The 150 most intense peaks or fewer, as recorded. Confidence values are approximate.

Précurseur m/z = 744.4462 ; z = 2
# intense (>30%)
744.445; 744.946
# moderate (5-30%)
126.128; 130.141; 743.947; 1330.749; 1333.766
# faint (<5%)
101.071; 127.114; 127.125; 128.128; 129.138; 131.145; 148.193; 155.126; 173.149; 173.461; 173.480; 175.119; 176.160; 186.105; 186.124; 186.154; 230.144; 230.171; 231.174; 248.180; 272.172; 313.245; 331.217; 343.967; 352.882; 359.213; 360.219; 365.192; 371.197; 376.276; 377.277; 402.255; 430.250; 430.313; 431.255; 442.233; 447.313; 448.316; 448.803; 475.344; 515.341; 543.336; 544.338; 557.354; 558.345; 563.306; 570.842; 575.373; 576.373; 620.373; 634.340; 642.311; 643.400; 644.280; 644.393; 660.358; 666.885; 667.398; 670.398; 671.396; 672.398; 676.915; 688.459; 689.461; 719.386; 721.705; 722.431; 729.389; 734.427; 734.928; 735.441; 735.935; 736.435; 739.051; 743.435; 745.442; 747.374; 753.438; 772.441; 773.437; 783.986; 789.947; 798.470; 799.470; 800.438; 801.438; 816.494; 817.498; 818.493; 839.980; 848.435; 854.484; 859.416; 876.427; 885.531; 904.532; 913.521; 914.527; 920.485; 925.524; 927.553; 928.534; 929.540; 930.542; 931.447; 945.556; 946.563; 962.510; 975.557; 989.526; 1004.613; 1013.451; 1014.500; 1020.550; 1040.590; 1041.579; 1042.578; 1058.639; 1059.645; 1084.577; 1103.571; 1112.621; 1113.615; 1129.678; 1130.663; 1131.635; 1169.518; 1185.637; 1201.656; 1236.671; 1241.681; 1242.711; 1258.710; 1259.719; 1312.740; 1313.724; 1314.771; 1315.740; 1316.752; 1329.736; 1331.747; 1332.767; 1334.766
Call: [+229.1629]-EALQELQAK[+229.1629], probability 0.99
Calculated mass: 1486.8761 Da
Error: +1.2 ppm
Cleavages seen: 8 of 8
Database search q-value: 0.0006
Protein match: Uncharacterized protein (CHLRE_09g416350v5, A8J513)
Location: 39-47
Peptide ends: one end was not made by the enzyme
Order taken from the database: none
Peak labels: immonium Q at 101.071; tag reporter at 126.128; tag reporter at 127.125; tag reporter at 128.128; tag reporter at 129.138; tag reporter at 130.141; tag reporter at 131.145; intact tag at 230.171; intact tag iso1 at 231.174; a1 at 331.217; b1 at 359.213; b1 iso1 at 360.219; y1 at 376.276; y1 iso1 at 377.277; a2 at 402.255; b2 at 430.250; b2 iso1 at 431.255; ALQE internal at 442.233; y2 at 447.313; y2 iso1 at 448.316; a3 at 515.341; b3 at 543.336; b3 iso1 at 544.338; y3-NH3 at 558.345; y3 at 575.373; y3 iso1 at 576.373; a4 at 643.400; b4 at 671.396; b4 iso1 at 672.398; y4 at 688.459; y4 iso1 at 689.461; p-H2O++ at 735.441; p-NH3++ at 735.935; p-NH3++ iso1 at 736.435; p++ at 744.445; p++ iso1 at 744.946; p++ iso2 at 745.442; a5 at 772.441; b5 at 800.438; b5 iso1 at 801.438; y5 at 817.498; a6 at 885.531; b6 at 913.521; b6 iso1 at 914.527; y6-H2O at 927.553; y6-NH3 at 928.534; y6-NH3 iso1 at 929.540; y6 at 945.556; y6 iso1 at 946.563; b7 at 1041.579; b7 iso1 at 1042.578; y7 at 1058.639; y7 iso1 at 1059.645; b8 at 1112.621; b8 iso1 at 1113.615; y8 at 1129.678

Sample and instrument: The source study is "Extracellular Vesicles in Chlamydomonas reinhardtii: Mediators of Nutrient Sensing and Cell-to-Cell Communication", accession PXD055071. Sample origin: Chlamydomonas reinhardtii. Cells grown in TAP or nitrogen-free TAP under continuous light at 25 °C; extracellular vesicles isolated from culture medium and proteins analysed by LC-MS/MS on an Orbitrap Fusion. Sample conditions: material: extracellular vesicles from culture medium. Digest: trypsin. Acquisition: HCD on Orbitrap Fusion.